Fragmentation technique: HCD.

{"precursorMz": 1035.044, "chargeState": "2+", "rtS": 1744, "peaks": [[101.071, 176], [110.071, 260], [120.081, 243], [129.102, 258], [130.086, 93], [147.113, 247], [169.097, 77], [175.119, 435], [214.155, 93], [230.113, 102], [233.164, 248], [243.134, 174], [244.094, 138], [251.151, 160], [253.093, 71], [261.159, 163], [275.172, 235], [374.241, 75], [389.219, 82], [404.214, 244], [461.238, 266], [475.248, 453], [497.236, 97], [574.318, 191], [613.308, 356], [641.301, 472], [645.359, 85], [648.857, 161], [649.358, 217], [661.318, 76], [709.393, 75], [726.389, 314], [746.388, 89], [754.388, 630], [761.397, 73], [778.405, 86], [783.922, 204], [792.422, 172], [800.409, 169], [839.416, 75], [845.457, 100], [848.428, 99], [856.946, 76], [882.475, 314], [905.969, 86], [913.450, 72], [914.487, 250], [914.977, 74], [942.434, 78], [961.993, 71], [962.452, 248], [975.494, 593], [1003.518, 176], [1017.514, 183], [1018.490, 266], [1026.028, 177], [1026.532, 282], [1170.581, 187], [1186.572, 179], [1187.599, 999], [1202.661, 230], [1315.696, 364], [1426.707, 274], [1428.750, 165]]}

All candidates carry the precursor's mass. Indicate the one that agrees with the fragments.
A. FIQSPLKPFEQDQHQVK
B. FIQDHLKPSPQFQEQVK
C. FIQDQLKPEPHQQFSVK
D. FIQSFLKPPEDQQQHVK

Answer: B
Ion types: b and y; matched: 8 for A, 13 for B, 4 for C and 4 for D.

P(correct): 99%
Marked peaks: 147.113 -> y1, 374.241 -> y3, 778.405 -> y6, 1003.518 -> y8, 1187.599 -> y10, 1315.696 -> y11, 261.159 -> b2, 389.219 -> b3, 641.301 -> b5, 754.388 -> b6, 882.475 -> b7, 848.428 -> b14++, 961.993 -> b16++, 129.102 -> y1-H2O, 130.086 -> y1-NH3, 1170.581 -> y10-NH3, 649.358 -> y11-H2O++, 839.416 -> b14-H2O++, 233.164 -> a2, 613.308 -> a5, 726.389 -> a6, 1026.028 -> precursor-H2O++, 1026.532 -> precursor-NH3++, 244.094 -> QD internal, 251.151 -> HL internal, 253.093 -> DH internal, 101.071 -> immonium Q, 110.071 -> immonium H, 120.081 -> immonium F